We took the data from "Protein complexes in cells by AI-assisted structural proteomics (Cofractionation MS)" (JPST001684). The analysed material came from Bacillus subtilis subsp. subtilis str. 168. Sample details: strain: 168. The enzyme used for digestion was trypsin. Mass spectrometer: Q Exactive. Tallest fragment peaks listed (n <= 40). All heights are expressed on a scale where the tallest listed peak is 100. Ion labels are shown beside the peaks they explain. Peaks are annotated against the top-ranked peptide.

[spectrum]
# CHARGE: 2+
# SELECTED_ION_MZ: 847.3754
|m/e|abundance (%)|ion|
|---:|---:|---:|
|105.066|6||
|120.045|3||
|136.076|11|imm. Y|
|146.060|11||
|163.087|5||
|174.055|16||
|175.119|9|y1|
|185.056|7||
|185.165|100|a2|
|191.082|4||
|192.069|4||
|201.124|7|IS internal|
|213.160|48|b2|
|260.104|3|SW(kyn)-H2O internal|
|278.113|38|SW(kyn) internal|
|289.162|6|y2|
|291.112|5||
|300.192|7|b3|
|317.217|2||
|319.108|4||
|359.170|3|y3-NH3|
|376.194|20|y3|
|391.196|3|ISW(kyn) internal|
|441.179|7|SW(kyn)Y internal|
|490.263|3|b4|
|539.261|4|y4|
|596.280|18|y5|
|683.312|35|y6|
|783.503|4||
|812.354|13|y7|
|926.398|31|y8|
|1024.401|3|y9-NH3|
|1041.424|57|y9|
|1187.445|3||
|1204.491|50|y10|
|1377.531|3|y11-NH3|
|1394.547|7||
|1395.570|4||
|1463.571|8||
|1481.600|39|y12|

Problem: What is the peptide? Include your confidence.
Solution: {"VISW(kyn)YDNESGYSNR": 0.90}

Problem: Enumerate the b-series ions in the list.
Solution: b2, b3 and b4.

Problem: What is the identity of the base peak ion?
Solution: The identity of the m/z 185.165 peak is a2: the first 2 residues (VI), charge 1+, minus CO.

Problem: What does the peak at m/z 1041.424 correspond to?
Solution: The annotation at m/z 1041.424 is y9, which stands for the last 9 residues (DNESGYSNR), charge 1+.